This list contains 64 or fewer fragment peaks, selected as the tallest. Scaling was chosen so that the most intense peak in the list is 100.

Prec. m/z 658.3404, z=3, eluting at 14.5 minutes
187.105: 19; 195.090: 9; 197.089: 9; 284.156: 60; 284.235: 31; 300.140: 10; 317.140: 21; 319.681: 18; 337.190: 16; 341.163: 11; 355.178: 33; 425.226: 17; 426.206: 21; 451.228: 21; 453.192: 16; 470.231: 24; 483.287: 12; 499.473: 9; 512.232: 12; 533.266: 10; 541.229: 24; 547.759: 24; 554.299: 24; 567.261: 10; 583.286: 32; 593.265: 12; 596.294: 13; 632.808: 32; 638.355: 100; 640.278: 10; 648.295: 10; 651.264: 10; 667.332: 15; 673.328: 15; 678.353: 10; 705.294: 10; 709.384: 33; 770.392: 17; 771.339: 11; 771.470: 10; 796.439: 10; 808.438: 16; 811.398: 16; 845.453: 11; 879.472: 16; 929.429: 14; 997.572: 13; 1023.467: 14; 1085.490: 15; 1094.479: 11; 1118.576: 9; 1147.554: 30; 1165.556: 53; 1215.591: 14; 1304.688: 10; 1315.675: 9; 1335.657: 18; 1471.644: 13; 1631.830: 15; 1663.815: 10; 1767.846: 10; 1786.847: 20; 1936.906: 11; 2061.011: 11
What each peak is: 187.105 is y2; 284.156 is y3; 638.355 is y6; 319.681 is y6²⁺; 709.384 is y7; 808.438 is y8; 879.472 is y9; 1304.688 is y13; 541.229 is b5; 1023.467 is b9; 512.232 is b9²⁺; 1094.479 is b10; 547.759 is b10²⁺; 1165.556 is b11; 583.286 is b11²⁺; 632.808 is b12²⁺; 1335.657 is b13; 845.453 is b16²⁺; 1786.847 is b17; 1147.554 is b11-H2O; 596.294 is internal-PQEAAV
Peptide: DPQEAKPQEAAVAPEKPPA
Assignment confidence: 99%
Not ruled out: nothing close
Formula: C86H137N23O30
Theoretical neutral mass: 1971.9902 Da
Matched intensity: 48%
Cleavages seen: 9 of 18
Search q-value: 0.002
Source protein: Myristoylated alanine-rich C-kinase substrate (MARCKS, P29966)
Protein positions: 233-251
Taxon: Homo sapiens
Measured neutral mass: 1971.999 Da

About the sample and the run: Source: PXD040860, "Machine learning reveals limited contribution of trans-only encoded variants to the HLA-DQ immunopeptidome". Species sampled: Homo sapiens. The sample: run type: fraction series; strain: IHW09043; material: HLA-homozygous B lymphoblastoid cells; medium: RPMI with 15% fetal bovine serum and sodium pyruvate; extract: HLA-DQ-bound peptides (SPVL3 antibody affinity eluate); fraction: RP-HPLC fraction 16. The peptides under study were measured in the absence of a protease digestion step. Run on TripleTOF 5600.